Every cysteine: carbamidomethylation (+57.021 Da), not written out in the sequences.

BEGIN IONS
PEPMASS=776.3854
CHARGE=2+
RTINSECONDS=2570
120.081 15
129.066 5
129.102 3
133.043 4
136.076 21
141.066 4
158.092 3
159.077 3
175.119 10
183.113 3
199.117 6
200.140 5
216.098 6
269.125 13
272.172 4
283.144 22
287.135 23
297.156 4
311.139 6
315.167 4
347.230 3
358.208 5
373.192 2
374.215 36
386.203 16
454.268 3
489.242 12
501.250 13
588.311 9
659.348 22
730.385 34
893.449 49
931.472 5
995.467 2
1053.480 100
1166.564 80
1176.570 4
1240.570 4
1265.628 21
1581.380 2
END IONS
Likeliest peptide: ASQVLCYAAVDAQR - 99%
Modified residues: only the fixed ones; Elemental formula: C65H106N20O22S; Precursor mass error: +3.3 ppm; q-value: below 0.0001; From protein: DNA damage-binding protein 1 (A0A3Q0KTB3); Position in protein: 268-281; Order not shown by the fragments: A1-S2, A12-Q13
Identified fragments: y9 at 1053.480, y10 at 1166.564, y8 at 893.449, y3 at 374.215, y7 at 730.385, b3 at 287.135, y6 at 659.348, y11 at 1265.628, immonium Y at 136.076, b4 at 386.203, b3-18 at 269.125, int. QVLC at 501.250, y4 at 489.242, y1 at 175.119, y5 at 588.311, int. SQ at 216.098, a4 at 358.208, immonium C(cam) at 133.043, b2-18 at 141.066, int. SQV at 315.167, int. SQV-18 at 297.156, b2 at 159.077, y1-17 at 158.092, int. VLC at 373.192

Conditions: Sample source (organism): Schistosoma mansoni. Sample details: material: esophageal fragment; time: adult, 45 days after mouse infection. Proteolytic enzyme: trypsin.